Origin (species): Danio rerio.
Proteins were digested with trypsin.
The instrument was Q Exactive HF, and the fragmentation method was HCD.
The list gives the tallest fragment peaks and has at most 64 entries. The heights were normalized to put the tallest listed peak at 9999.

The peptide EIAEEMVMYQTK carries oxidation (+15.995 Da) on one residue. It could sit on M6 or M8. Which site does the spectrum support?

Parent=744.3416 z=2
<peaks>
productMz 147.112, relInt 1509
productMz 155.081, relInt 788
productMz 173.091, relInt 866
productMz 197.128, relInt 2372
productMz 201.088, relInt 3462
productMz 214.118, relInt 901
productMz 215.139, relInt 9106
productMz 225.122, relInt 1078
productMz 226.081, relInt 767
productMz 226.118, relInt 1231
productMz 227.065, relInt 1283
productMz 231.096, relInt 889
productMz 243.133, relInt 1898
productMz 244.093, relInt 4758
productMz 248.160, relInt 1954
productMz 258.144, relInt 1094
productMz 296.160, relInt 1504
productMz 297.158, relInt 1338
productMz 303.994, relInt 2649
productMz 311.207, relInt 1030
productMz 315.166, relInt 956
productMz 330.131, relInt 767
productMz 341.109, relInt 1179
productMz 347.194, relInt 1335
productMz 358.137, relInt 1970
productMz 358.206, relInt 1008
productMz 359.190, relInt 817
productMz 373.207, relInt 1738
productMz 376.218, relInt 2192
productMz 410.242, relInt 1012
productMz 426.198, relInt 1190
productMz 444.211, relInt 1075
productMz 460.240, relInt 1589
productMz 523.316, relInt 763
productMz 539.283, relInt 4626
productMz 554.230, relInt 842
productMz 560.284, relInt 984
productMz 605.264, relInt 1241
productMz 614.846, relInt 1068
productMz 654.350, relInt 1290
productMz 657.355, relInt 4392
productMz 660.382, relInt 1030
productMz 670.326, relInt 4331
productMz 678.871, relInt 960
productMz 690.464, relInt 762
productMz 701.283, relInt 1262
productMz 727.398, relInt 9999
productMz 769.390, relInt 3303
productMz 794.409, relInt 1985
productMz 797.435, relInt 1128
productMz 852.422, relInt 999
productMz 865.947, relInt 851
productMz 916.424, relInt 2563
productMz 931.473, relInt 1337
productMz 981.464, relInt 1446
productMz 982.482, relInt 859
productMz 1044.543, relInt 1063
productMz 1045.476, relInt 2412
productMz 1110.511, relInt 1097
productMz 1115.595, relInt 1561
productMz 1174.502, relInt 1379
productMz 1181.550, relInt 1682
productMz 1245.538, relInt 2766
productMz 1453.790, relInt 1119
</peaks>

Compatible with y5 at 670.326 and y6 at 769.390: M6. Not compatible: M8. The site is M6: EIAEEM[Oxidation]VMYQTK.

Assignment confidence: secure
Annotated peaks: {"y1": 147.11, "a2": 215.14, "b2-H2O": 225.12, "b2": 243.13, "y2": 248.16, "b3-H2O": 296.16, "int AEE": 330.13, "y3-H2O": 358.21, "y3-NH3": 359.19, "y3": 376.22, "y4": 539.28, "y5": 670.33, "b6-H2O": 701.28, "y6": 769.39, "y7-CH4SO": 852.42, "y7": 916.42, "y8-CH4SO": 981.46, "y8": 1045.48, "y9-CH4SO": 1110.51, "y9": 1174.50, "y10-CH4SO": 1181.55, "y10": 1245.54}